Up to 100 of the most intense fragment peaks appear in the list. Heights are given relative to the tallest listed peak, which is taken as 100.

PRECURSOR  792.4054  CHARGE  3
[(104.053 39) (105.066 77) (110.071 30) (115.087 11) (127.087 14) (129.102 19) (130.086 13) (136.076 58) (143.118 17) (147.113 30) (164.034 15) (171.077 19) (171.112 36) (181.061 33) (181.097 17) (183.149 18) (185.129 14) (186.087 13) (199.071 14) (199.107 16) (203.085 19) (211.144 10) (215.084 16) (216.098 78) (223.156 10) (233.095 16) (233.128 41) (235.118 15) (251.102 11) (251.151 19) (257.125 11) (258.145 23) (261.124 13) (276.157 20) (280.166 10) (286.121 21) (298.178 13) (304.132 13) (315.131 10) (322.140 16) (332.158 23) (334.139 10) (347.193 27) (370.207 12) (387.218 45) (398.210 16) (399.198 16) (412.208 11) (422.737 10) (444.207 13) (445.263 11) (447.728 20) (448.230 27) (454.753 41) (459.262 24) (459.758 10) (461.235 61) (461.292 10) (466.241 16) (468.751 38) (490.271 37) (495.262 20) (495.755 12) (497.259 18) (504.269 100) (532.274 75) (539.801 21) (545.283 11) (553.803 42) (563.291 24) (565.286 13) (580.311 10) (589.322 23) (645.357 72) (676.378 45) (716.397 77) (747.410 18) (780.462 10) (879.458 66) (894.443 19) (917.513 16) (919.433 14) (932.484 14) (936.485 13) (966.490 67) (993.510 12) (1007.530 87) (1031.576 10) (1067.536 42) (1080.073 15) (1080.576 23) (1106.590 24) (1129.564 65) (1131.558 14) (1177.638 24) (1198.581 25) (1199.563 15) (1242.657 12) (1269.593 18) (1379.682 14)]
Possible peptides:
1) LPHLTNPYAVAMTSYALANAEK [secure, 99%]
PTMs: none | Formula: C107H167N27O32S | Intensity explained: 68% | Cleavages seen: 19 of 21 | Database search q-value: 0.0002 | Precursor neutral mass: 2374.194 Da | Order not fixed by the main ion series: H3-L4, T5-N6
Assigned peaks: M immonium at 104.05, H immonium at 110.07, y1-18 at 129.10, y1-17 at 130.09, Y immonium at 136.08, internal AV-28 at 143.12, y1 at 147.11, internal AV at 171.11, a2 at 183.15, internal AL at 185.13, internal AN at 186.09, internal AM at 203.09, b2 at 211.14, internal MT-18 at 215.08, internal TN at 216.10, internal HL-28 at 223.16, internal MT at 233.10, internal PY-28 at 233.13, internal PH at 235.12, internal SY at 251.10, internal HL at 251.15, internal ANA at 257.13, y2-18 at 258.15, internal PY at 261.12, y2 at 276.16, internal AMT-18 at 286.12, internal AMT at 304.13, internal NAE at 315.13, internal SYA at 322.14, internal PYA at 332.16, y3 at 347.19, internal ALAN at 370.21, b7^2+ at 387.22, y4-17 at 444.21, y4 at 461.24, b4 at 461.29, internal HLTN at 466.24, b8^2+ at 468.75, b9-18^2+ at 495.26, b9-17^2+ at 495.76, b9^2+ at 504.27, y5 at 532.27, b10^2+ at 553.80, internal PHLTN at 563.29, b11-18^2+ at 580.31, b11^2+ at 589.32, y6 at 645.36, b6 at 676.38, y7 at 716.40, y8 at 879.46, b8 at 936.49, y9 at 966.49, b9 at 1007.53, y10 at 1067.54, b10 at 1106.59, y21^2+ at 1131.56, b11 at 1177.64, y11 at 1198.58

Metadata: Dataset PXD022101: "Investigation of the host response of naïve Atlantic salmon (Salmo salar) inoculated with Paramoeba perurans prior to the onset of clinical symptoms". Species: Salmo salar. Sample conditions: material: blood serum. The digest was prepared with trypsin. Spectra were recorded on Q Exactive using HCD fragmentation.